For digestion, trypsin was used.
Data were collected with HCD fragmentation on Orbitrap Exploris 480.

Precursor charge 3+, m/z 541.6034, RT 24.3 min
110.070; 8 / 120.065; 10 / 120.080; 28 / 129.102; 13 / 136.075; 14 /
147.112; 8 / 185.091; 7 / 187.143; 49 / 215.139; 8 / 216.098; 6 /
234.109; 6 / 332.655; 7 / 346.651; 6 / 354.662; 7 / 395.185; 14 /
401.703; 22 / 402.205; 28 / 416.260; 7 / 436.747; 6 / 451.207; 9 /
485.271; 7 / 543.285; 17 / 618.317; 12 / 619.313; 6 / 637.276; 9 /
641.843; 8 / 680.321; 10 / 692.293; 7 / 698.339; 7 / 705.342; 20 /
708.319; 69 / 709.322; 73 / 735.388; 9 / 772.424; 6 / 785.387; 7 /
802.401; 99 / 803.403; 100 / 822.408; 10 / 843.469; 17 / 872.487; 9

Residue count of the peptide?
Its length is 15 residues.

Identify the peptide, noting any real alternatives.
WAHAGNAIPSSDQIR
Probability: 99%
Close rivals: none

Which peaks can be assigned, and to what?
416.260 is y3 | 618.317 is y5 | 705.342 is y6 | 802.401 is y7 | 401.703 is y7 2+ | 395.185 is b3 | 637.276 is b6 | 708.319 is b7 | 354.662 is b7 2+ | 785.387 is y7-NH3 | 803.403 is b8-H2O | 402.205 is b8-H2O 2+ | 680.321 is a7 | 185.091 is PS internal | 110.070 is H immonium

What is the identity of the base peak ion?
The ion b8-H2O gives the peak at m/z 803.403; it corresponds to the first 8 residues (WAHAGNAI), charge 1+ after loss of water.

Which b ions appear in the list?
b3, b6 and b7.

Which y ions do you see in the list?
y3, y5, y6 and y7.